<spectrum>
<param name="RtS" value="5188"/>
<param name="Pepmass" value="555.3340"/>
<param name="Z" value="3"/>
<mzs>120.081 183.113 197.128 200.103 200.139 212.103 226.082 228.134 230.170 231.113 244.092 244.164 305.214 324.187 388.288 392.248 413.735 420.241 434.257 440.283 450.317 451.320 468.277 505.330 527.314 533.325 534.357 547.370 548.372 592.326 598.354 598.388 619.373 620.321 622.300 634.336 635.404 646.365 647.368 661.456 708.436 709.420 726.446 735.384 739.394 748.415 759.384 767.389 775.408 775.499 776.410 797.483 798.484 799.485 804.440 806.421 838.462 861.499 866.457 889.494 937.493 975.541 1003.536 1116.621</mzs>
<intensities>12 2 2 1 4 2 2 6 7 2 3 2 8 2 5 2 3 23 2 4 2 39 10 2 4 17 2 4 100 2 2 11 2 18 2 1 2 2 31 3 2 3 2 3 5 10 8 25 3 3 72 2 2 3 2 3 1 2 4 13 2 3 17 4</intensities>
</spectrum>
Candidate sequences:
1. [TMTpro]-DINELNLPK[TMTpro]: 99%
Monoisotopic mass: 1662.9802 Da
Backbone bonds with an ion: 8 of 8
Source protein: NEDD8-conjugating enzyme Ubc12 (Ube2m, P61082)
Protein positions: 37-45
Taxon: Mus musculus
Neutral mass: 1662.980 Da
Order not shown by the fragments: none
Matched peaks: {"548.372": "y2", "776.410": "b4", "451.320": "y1", "647.368": "b3", "420.241": "b1", "533.325": "b2", "1003.536": "b6", "889.494": "b5", "748.415": "a4", "305.214": "tag ion", "759.384": "b4-NH3", "228.134": "int(IN)", "200.139": "int(IN-CO)", "1116.621": "b7", "661.456": "y3", "244.092": "int(NE)", "975.541": "a6", "775.499": "y4", "392.248": "a1", "226.082": "int(NE-H2O)", "861.499": "a5", "505.330": "a2", "619.373": "a3"}
Likely also present: [TMTpro]-EGEFVAQFK[TMTpro], charge 3, m/z 554.98; its peaks: y2 598.388, b3 620.321, y3 726.446, b4 767.389, y4 797.483, b5 866.457, b6 937.493

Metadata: The sample analysed here came from Mus musculus. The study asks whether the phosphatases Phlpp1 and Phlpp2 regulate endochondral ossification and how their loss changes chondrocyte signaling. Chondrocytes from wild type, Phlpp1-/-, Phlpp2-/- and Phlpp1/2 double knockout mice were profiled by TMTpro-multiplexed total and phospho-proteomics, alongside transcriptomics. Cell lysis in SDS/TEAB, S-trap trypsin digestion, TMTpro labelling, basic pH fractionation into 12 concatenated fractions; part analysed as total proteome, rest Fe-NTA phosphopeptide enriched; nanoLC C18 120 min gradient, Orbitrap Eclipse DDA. Sample details: material: chondrocytes; extract: total protein (unenriched); fraction: 04. Proteins were cut into peptides with trypsin.